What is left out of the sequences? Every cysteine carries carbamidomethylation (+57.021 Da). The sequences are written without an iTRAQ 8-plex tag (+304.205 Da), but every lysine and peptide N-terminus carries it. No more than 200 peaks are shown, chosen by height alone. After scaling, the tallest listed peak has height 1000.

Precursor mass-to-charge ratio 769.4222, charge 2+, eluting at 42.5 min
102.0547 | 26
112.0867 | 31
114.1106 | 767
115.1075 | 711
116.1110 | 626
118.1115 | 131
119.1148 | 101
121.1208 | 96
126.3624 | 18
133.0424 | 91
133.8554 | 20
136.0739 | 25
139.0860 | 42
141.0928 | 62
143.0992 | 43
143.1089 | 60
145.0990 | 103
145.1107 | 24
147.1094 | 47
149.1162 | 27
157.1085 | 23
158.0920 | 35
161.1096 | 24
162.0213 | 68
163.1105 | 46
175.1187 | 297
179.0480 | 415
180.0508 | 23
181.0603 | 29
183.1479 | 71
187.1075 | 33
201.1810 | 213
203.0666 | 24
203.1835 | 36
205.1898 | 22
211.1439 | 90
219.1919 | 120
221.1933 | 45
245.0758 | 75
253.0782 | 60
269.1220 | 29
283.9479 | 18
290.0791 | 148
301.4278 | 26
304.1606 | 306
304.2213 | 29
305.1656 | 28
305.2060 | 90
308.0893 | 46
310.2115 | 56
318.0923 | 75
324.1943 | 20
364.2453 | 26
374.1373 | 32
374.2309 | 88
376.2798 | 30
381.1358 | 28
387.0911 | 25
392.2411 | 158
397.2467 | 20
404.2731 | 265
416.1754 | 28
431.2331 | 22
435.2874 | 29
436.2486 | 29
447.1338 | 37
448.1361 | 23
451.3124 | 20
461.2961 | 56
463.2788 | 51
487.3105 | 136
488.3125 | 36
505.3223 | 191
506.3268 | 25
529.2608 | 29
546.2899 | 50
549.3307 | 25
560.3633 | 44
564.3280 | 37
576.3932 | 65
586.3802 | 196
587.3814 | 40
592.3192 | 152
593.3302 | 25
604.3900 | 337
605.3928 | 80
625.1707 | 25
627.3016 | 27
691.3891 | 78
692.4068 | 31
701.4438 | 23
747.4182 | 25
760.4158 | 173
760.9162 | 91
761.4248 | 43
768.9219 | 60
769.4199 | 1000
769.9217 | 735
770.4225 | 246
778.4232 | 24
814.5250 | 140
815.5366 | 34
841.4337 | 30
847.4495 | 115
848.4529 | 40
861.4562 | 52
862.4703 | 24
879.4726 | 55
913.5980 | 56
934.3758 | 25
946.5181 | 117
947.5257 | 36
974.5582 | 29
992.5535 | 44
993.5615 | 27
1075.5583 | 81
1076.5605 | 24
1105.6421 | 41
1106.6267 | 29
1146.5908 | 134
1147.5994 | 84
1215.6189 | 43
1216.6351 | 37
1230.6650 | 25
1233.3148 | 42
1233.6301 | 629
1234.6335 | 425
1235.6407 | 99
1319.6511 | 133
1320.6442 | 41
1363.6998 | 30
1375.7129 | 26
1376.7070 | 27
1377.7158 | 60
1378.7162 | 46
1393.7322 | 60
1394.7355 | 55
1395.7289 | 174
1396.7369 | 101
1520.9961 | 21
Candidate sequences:
* SAEVSTILEER - 0.99
Elemental formula: C58[13C]7H112N17[15N]O24
Monoisotopic mass: 1536.8302 Da
Precursor mass error: -0.2 ppm
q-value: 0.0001
Specificity: one end was not made by the enzyme
Assigned peaks: 102.0547 = imm. E, 112.0867 = imm. R-NH3, 114.1106 = tag reporter, 115.1075 = tag reporter, 116.1110 = tag reporter, 118.1115 = tag reporter, 119.1148 = tag reporter, 121.1208 = tag reporter, 157.1085 = y1-H2O, 158.0920 = y1-NH3, 175.1187 = y1, 304.1606 = y2, 305.1656 = y2 iso1, 364.2453 = a1, 392.2411 = b1, 416.1754 = y3-NH3, 435.2874 = a2, 463.2788 = b2, 529.2608 = y4-NH3, 546.2899 = y4, 564.3280 = a3, 592.3192 = b3, 691.3891 = b4, 760.4158 = y6, 761.4248 = y6 iso1, 769.4199 = p^2, 769.9217 = p^2 iso1, 770.4225 = p^2 iso2, 778.4232 = b5, 847.4495 = y7, 848.4529 = y7 iso1, 861.4562 = b6-H2O, 879.4726 = b6, 946.5181 = y8, 947.5257 = y8 iso1, 992.5535 = b7, 993.5615 = b7 iso1, 1075.5583 = y9, 1076.5605 = y9 iso1, 1105.6421 = b8, 1146.5908 = y10, 1147.5994 = y10 iso1

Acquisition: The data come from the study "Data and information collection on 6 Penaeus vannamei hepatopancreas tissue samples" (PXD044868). Organism: Penaeus vannamei. The sample: material: hepatopancreas; treatment: white spot syndrome virus infection; time: 12 h post infection. Proteins were digested with trypsin. Acquisition was done on Q Exactive HF.